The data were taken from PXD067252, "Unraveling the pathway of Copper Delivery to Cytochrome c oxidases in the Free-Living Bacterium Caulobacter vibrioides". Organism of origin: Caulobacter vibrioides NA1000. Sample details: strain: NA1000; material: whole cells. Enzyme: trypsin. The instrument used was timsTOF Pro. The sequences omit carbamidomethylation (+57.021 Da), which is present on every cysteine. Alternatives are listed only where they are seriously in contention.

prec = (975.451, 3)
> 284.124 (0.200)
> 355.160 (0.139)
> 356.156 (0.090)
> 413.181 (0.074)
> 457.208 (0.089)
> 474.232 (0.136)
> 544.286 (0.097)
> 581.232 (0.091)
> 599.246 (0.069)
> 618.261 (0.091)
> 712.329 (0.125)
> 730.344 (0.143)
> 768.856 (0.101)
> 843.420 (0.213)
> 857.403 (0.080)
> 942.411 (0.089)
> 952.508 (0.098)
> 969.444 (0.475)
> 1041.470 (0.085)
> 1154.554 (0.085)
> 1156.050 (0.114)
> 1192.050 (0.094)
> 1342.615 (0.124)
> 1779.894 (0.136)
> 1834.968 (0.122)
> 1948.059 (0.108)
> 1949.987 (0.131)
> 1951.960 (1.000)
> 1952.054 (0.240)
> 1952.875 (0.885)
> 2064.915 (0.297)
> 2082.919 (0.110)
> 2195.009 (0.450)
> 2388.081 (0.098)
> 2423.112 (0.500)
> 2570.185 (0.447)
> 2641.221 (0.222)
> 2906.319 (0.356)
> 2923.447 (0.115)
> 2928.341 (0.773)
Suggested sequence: GPEAFDLLQAMNTGHDGSMGTLHANSPR (90%)
Chemical formula: C122H190N38O42S2; Calculated mass: 2923.3341 Da; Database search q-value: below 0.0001; Protein: Pilus assembly ATPase CpaF (cpaF, A0A0H3CDS2); Organism: Caulobacter vibrioides; Order taken from the database: G1-E3, Q9-T13, G14-H15, D16-M19, G20-H23, A24-R28
Interpreted peaks: b3 (284.124) | b4 (355.160) | y5 (544.286) | b6-H2O (599.246) | b7-H2O (712.329) | b7 (730.344) | y15^2+ (768.856) | b8 (843.420) | y9 (952.508) | prec-H2O^3+ (969.444) | y20^2+ (1041.470) | y22^2+ (1154.554) | y13 (1342.615) | y20-NH3 (2064.915) | y21 (2195.009) | y23 (2423.112) | y24 (2570.185) | y25 (2641.221)